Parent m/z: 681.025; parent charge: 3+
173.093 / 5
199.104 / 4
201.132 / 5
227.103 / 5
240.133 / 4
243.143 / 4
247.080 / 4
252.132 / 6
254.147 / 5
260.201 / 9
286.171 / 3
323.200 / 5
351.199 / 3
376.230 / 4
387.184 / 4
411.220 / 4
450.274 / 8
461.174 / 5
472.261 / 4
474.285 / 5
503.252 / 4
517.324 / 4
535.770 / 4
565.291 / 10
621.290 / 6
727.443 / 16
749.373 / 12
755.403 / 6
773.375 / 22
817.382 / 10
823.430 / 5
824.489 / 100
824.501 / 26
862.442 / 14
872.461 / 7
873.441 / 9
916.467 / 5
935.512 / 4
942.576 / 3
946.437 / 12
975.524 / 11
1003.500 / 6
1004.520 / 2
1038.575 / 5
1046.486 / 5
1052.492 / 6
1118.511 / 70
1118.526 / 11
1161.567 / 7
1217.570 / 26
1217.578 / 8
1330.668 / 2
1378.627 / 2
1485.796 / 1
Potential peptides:
1. TAETRVDVMDVPGPVVDLK (prob. 99%)
Modifications: none
Chemical formula: C88H149N23O30S
Explained intensity: 49%
Bonds covered: 9 of 18
Organism: Dicentrarchus labrax
Measured neutral mass: 2040.053 Da
Stretches of unproven order: T1-A2, E3-D7, G13-V15, V16-D17, L18-K19
Labelled peaks: 260.201 y2; 474.285 y4; 727.443 y7; 824.489 y8; 1038.575 y10; 173.093 b2; 773.375 b7; 872.461 b8; 1003.500 b9; 1118.511 b10; 1217.578 b11; 450.274 PGPVV internal; 461.174 DVMD internal

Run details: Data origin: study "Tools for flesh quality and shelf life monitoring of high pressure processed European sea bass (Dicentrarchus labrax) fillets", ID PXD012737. Species: Dicentrarchus labrax. Experimental condition: run type: pooled QC. Protease for the digest: trypsin. The experiment used TripleTOF 5600 as its mass spectrometer.